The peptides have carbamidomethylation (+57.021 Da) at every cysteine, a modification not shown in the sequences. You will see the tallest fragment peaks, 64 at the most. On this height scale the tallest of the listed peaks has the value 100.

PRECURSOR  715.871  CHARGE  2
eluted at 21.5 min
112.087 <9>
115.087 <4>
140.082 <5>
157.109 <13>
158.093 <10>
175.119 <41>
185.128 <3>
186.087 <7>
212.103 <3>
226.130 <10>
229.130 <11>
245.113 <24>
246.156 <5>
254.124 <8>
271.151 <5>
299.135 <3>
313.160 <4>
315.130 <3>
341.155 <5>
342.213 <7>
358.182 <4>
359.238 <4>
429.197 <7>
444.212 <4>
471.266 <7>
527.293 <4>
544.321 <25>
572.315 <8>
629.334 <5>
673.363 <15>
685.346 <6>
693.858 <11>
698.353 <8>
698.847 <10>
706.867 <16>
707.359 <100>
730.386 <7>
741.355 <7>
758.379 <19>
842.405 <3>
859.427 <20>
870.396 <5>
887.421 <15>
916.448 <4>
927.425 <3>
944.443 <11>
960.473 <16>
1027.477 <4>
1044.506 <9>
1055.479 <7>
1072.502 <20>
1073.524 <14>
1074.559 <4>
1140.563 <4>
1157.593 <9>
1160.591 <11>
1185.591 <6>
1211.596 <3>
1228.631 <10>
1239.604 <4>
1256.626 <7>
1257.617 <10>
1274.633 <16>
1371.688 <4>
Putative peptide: RNSLTGEEGQLAR [0.99]
Modified residues: none; Elemental formula: C57H99N21O22; Calculated monoisotopic mass: 1429.7274 Da; Backbone bonds with an ion: 12 of 12
Labelled peaks: prec-NH3 2+ at 707.359 | y1 at 175.119 | y5 at 544.321 | y8 at 859.427 | b10 at 1072.502 | b7 at 758.379 | y9 at 960.473 | y12 at 1274.633 | prec-H2O 2+ at 706.867 | b8 at 887.421 | y6 at 673.363 | y1-H2O at 157.109 | b9 at 944.443 | y2-NH3 at 229.130 | y11 at 1160.591 | y1-NH3 at 158.093 | a12 at 1228.631 | y12-NH3 at 1257.617 | a10 at 1044.506 | immonium R-NH3 at 112.087 | a11 at 1157.593 | b2-NH3 at 254.124 | b5 at 572.315 | b12 at 1256.626 | a7 at 730.386 | internal-GQ at 186.087 | b7-NH3 at 741.355 | b10-NH3 at 1055.479 | y3-NH3 at 342.213 | b4 at 471.266 | b11 at 1185.591 | b8-NH3 at 870.396 | y2 at 246.156 | b6 at 629.334 | b3-NH3 at 341.155 | b2 at 271.151 | a9 at 916.448 | y3 at 359.238 | y5-NH3 at 527.293 | b12-NH3 at 1239.604 | b8 2+ at 444.212 | b3 at 358.182 | b9-NH3 at 927.425 | y8-NH3 at 842.405 | internal-LA at 185.128 | internal-EGQ at 315.130

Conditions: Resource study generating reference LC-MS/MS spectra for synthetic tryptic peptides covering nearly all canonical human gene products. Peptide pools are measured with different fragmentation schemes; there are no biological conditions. Sample conditions: run type: standard. The technique used to fragment the peptides was HCD. No biological sample was used; the peptides were synthesised.